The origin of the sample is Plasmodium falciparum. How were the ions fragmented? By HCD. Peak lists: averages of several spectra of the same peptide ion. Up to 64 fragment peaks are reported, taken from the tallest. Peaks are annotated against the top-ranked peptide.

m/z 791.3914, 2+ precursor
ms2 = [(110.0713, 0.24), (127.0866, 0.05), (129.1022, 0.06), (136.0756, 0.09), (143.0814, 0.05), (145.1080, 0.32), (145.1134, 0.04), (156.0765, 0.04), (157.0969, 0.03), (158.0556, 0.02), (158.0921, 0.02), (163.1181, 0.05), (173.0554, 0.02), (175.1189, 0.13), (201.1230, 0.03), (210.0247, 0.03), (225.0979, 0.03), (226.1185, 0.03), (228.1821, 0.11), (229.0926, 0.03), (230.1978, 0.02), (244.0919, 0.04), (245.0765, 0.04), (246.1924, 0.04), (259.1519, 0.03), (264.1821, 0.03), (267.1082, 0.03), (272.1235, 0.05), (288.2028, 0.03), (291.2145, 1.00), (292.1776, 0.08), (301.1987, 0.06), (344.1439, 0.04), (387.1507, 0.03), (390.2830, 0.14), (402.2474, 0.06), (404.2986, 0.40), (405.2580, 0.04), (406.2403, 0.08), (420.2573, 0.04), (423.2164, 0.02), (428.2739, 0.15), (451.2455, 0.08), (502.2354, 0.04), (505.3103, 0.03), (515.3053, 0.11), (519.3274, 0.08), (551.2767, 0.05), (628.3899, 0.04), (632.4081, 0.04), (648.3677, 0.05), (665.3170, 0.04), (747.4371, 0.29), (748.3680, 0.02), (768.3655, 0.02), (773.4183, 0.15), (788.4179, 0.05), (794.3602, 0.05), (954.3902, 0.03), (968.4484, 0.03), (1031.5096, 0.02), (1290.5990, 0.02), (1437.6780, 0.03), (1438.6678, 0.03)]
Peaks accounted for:
  291.21 y1 +K[iTRAQ4plex]
  428.27 y2 +H
  515.31 y3 +S
  628.39 y4 +L
  788.42 y5 +C[Carbamidomethyl]
  1031.51 y7 +NE
  1290.60 y9 +MQ
  292.18 b1 +[iTRAQ4plex]-F
  423.22 b2 +M
  551.28 b3 +Q
  665.32 b4 +N
  794.36 b5 +E
  954.39 b6 +C[Carbamidomethyl]
  264.18 a1
  110.07 imm. H
  145.11 whole tag
Best candidate: [iTRAQ4plex]-FMQNEC[Carbamidomethyl]LSHK[iTRAQ4plex]
Confidence in the match: very high, 99%
Molecular formula: C62[13C]6H108N18[15N]2O19S2; Calculated mass: 1580.7683 Da; Intensity explained: 44%; Backbone bonds with an ion: 9 of 9; Order taken from the database: none